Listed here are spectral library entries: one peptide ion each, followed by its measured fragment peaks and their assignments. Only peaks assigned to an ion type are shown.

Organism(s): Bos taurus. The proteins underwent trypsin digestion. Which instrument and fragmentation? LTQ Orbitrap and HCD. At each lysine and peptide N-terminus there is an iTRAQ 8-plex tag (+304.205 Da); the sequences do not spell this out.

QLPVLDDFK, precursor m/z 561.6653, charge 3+
169.133 19 internal PV-CO
197.128 14 internal PV
305.209 32 tag ion
425.237 8 internal PVLD
433.266 74 b1+
451.314 76 y1+
518.362 13 a2+
546.350 100 b2+
598.382 34 y2+
713.412 24 y3+
742.471 38 b4+
828.431 30 y4+
941.518 16 y5+
1085.601 10 b7+
Chance of being right: 99%

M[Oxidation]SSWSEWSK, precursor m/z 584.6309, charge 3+
159.092 100 W immonium
305.211 20 tag ion
451.316 61 y1+
452.246 18 b1+
538.347 73 y2+
626.308 25 b3+
724.426 26 y3+
881.415 10 b5-H2O+
1028.460 28 b6+
Chance of being right: 99%

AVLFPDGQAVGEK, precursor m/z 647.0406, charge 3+
305.209 34 tag ion
376.246 56 b1+
398.167 34 internal PDGQ
451.314 63 y1+
475.314 68 b2+
588.398 100 b3+
602.827 22 y9++
637.380 84 y3+
707.470 15 a4+
735.467 100 b4+
807.479 13 y5+
1004.573 14 b7+
Chance of being right: 99%

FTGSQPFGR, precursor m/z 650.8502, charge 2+
175.119 37 y1+
305.213 37 tag ion
424.283 23 a1+
452.275 49 b1+
459.234 49 y4-NH3+
476.261 52 y4+
748.372 41 y7+
825.435 32 b5+
849.421 100 y8+
Chance of being right: 99%